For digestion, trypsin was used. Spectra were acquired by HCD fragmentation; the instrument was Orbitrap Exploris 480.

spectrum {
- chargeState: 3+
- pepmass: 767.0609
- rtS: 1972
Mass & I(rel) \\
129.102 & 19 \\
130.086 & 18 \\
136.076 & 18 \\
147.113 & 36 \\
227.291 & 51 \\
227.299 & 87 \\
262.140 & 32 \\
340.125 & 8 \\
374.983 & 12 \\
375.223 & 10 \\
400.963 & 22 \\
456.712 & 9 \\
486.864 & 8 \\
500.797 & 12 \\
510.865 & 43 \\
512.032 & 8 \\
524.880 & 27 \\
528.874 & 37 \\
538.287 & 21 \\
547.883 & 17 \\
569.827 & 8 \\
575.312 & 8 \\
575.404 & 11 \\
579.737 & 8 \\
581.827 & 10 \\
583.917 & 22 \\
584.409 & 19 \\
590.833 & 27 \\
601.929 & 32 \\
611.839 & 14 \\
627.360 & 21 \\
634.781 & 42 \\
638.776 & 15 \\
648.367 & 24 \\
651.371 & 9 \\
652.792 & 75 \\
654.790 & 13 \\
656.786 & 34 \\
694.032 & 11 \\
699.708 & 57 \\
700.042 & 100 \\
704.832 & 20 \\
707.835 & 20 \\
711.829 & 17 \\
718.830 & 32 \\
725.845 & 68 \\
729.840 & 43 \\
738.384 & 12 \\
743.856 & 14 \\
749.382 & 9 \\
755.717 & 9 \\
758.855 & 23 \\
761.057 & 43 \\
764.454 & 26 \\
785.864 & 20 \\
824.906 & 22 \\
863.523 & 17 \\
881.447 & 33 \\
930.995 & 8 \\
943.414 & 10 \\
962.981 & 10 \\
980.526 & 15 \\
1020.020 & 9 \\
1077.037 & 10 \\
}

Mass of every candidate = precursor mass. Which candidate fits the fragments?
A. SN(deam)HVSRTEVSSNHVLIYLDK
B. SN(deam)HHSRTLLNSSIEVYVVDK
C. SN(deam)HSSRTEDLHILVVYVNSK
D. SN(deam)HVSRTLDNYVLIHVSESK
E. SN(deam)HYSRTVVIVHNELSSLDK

Option A: SN(deam)HVSRTEVSSNHVLIYLDK. b and y ions matched: 17 for A, 5 for B, 4 for C, 5 for D and 7 for E.

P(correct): 95%
Assignments: [(129.102, "y1-H2O"), (130.086, "y1-NH3"), (136.076, "imm(Y)"), (147.113, "y1"), (262.140, "y2"), (340.125, "b3"), (375.223, "y3"), (456.712, "b8++"), (500.797, "y8++"), (538.287, "y4"), (651.371, "y5"), (699.708, "y18+++"), (700.042, "y18+++ isotope"), (718.830, "b13++"), (761.057, "p-H2O+++"), (764.454, "y6"), (824.906, "b15++"), (863.523, "y7"), (881.447, "b16++"), (930.995, "y16++"), (962.981, "b17++"), (980.526, "y17++"), (1077.037, "b19++")]